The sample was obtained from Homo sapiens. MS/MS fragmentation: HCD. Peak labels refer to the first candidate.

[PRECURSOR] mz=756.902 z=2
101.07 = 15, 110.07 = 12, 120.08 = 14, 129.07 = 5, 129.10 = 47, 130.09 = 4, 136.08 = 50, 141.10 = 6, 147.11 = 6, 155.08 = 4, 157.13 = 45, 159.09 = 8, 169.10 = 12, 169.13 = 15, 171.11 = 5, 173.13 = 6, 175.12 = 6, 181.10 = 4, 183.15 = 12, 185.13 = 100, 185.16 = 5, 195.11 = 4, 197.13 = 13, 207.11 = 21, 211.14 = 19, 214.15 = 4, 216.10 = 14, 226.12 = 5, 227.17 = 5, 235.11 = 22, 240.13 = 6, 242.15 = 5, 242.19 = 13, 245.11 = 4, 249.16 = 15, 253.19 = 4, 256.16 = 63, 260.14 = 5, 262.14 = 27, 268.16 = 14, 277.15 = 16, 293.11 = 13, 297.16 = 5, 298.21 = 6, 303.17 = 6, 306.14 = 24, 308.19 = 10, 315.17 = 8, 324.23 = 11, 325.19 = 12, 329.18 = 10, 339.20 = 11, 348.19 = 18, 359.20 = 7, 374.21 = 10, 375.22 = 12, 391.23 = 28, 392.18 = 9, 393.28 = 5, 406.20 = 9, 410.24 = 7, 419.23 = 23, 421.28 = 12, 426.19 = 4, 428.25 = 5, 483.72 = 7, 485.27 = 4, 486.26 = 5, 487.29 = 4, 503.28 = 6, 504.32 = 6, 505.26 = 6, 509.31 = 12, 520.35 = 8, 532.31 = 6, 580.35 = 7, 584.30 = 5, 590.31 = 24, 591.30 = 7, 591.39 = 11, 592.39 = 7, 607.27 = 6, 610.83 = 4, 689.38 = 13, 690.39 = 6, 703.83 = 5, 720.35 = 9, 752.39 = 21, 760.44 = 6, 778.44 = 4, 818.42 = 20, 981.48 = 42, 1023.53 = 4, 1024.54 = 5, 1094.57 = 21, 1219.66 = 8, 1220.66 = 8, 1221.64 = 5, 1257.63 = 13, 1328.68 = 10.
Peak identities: imm. Q 101.07, imm. Y 136.08, a2 157.13, b2 185.13, y2-NH3 245.11, b3 256.16, y2 262.14, internal-VSQ-H2O 297.16, internal-AAY 306.14, internal-VSQ 315.17, internal-SQL 329.18, internal-AYL 348.19, y3 375.22, a4 391.23, internal-YEV 392.18, internal-LYE 406.20, b4 419.23, internal-VSQL 428.25, y4-H2O 485.27, y4-NH3 486.26, y4 503.28, b5 532.31, y5 590.31, y6 689.38, y7 818.42, y8 981.48, y9 1094.57, y10 1257.63, y11 1328.68
Candidate: LAAYLYEVSQLKD, probability 99%
PTMs: none
Elemental formula: C70H109N15O22
From protein: Cytosolic non-specific dipeptidase (CNDP2, Q96KP4)
Protein positions: 463-475
Residues the ladder does not order: L1-A2, K12-D13